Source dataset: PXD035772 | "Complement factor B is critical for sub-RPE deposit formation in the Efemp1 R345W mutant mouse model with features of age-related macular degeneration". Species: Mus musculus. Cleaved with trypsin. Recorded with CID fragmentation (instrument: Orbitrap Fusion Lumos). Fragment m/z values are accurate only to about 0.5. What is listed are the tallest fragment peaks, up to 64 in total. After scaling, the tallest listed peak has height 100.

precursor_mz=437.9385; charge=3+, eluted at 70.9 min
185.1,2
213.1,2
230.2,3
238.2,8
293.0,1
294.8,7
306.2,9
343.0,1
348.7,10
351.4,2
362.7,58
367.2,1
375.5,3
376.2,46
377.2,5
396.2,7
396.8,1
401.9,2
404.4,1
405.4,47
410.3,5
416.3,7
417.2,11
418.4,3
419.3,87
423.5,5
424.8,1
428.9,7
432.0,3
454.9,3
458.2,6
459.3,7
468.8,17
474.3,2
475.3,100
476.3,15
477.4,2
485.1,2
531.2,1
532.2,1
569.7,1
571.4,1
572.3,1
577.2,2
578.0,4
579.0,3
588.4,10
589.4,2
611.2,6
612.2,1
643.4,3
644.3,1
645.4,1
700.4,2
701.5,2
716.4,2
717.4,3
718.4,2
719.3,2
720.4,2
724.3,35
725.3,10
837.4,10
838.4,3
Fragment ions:
- y1+ +K(tmt), 376.2
- y2+ +V, 475.3
- y2++, 238.2
- y3+ +I, 588.4
- y3++, 294.8
- b3+ +(tmt)-HED, 611.2
- b3++, 306.2
- b4+ +L, 724.3
- b4++, 362.7
- b5+ +I, 837.4
- b5++, 419.3
- b6++ +V, 468.8
- y2-NH3+, 458.2
- y1+ isotope, 377.2
- y2+ isotope, 476.3
- y3+ isotope, 589.4
- b3+ isotope, 612.2
- b4+ isotope, 725.3
- b5+ isotope, 838.4
Peptide: (tmt)-HEDLIVK(tmt) (almost certain, 98%)
Mods: a TMT 6/10/11-plex tag on the N-terminus and a TMT 6/10/11-plex tag on K7 | Calculated monoisotopic mass: 1310.7964 Da | Share of listed intensity explained: 71% | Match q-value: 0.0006 | Source protein: Coiled-coil domain-containing protein 141 (Ccdc141, E9Q8Q6) | Position in protein: 291-297